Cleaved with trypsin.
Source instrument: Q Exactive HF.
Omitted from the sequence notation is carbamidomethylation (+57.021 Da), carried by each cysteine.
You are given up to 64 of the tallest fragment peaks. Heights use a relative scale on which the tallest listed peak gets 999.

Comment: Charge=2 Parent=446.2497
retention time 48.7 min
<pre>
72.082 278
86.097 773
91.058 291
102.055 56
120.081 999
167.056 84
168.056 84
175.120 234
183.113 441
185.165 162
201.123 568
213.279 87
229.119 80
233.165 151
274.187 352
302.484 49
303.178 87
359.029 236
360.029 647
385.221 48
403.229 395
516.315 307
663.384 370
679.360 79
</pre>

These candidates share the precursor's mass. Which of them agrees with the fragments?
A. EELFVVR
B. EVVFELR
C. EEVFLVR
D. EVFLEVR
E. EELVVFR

It's D: EVFLEVR. Matched fragment ions of the b and y series: 2 for A, 3 for B, 2 for C, 6 for D and 1 for E.

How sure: secure
Fragment assignments:
- immonium V, 72.082
- immonium L/I, 86.097
- a1, 102.055
- immonium F, 120.081
- y1, 175.120
- a2, 201.123
- b2, 229.119
- y2, 274.187
- y3-H2O, 385.221
- y3, 403.229
- y4, 516.315
- y5, 663.384